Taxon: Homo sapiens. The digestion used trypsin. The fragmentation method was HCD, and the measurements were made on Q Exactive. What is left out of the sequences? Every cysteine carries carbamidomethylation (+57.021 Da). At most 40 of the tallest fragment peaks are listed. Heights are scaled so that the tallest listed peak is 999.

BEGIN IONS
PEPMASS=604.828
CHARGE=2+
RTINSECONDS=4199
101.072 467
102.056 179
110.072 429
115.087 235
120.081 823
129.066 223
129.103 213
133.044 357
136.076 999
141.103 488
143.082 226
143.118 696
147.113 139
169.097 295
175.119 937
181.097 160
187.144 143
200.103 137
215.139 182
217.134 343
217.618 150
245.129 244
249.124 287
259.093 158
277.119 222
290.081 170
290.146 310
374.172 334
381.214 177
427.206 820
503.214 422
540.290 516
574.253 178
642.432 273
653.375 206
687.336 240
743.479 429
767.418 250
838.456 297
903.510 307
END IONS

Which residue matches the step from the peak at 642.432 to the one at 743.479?
Gap: 101.047 | Match: threonine (T) | Residue mass: 101.048

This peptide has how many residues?
11 residues long.

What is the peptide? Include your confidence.
AAYCTGLLLAR
Posterior probability: 99%
Could also be: -

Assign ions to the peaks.
* 115.087 = a2
* 133.044 = immonium C(cam)
* 136.076 = immonium Y
* 143.082 = b2
* 175.119 = y1
* 642.432 = y6
* 743.479 = y7
* 903.510 = y8

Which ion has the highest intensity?
The peak at m/z 136.076 is immonium Y: the immonium ion of tyrosine.